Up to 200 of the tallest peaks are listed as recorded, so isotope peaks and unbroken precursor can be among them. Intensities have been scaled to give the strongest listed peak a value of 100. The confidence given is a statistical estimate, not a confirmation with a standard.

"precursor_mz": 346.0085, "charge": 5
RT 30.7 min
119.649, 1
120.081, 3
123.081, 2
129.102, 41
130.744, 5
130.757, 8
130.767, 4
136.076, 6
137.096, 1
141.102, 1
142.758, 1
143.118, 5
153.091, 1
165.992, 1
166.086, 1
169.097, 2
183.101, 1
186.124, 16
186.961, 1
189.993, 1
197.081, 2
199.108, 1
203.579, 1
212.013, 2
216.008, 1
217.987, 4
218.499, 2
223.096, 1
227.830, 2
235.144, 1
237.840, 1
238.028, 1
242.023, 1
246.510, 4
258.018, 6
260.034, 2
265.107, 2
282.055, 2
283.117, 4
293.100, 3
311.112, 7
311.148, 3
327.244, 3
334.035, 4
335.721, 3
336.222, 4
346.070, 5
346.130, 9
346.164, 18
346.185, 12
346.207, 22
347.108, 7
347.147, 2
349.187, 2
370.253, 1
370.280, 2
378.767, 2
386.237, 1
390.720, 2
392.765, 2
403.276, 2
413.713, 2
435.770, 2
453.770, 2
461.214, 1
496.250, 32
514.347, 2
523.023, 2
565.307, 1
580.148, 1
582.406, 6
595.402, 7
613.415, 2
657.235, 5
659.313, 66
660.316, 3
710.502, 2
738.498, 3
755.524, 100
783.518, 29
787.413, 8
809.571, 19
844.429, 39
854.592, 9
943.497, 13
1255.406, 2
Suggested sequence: RTKKVGIVGKYGTRY
Estimated probability: 99%
Other contenders: none close
Modified residues: none; Formula: C78H132N24O20; Error: +0.7 ppm; Intensity explained: 54%; Source protein: Large ribosomal subunit protein eL43 (RPL37A, P61513); Observed mass: 1725.006 Da; Order not fixed by the main ion series: R1-K4, G12-Y15
Peak annotations:
496.25 y4
659.31 y5 +Y
787.41 y6 +K
844.43 y7 +G
943.50 y8 +V
514.35 b4
613.42 b5 +V
335.72 b6 2+ +G
783.52 b7 +I
413.71 y7-H2O 2+
595.40 b5-H2O
755.52 a7
186.12 internal-GK
349.19 internal-GKY
136.08 imm(Y)
660.32 y5 13C

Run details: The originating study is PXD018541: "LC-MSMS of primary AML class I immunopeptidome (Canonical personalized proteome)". Sample: Homo sapiens. Sample details: material: leukemic blasts; clinical group: acute myeloid leukemia; extract: MHC class I peptides. The workflow contained no protease digestion step. Which instrument? Q Exactive HF.